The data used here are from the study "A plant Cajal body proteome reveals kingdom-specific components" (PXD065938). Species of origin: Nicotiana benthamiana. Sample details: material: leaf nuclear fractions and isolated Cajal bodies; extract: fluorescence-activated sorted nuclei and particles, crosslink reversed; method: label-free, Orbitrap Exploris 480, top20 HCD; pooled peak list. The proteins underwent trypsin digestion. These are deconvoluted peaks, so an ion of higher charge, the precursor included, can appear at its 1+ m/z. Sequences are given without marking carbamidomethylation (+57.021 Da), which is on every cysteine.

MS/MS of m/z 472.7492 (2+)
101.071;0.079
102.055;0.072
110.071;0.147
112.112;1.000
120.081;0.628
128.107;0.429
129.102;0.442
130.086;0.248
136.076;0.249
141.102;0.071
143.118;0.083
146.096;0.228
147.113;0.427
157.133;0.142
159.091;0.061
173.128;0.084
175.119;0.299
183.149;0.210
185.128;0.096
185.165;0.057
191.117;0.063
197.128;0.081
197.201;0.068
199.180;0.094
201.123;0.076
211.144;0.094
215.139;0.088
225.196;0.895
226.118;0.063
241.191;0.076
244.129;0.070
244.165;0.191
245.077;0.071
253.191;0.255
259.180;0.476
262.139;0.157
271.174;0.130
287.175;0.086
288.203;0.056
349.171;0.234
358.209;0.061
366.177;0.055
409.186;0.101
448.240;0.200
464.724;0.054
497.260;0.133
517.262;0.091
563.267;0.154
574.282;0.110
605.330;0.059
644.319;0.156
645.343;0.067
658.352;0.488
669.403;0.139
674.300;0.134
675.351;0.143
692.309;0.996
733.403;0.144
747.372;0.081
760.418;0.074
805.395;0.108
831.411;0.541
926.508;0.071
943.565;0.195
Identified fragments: y1+ at 147.113, y2+ at 262.139, y3+ at 349.171, y4+ at 448.240, y5+ at 563.267, y6+ at 692.309, y7+ at 805.395, b2+ at 253.191, b4+ at 497.260, y1-H2O+ at 129.102, y1-NH3+ at 130.086, y2-H2O+ at 244.129, y6-H2O+ at 674.300, a1+ at 112.112, a2+ at 225.196, immonium E at 102.055
Sequences that fit:
1) [Delta:H(2)C(2)]-ILEDVSDK [0.80]
Observed mass: 943.484 Da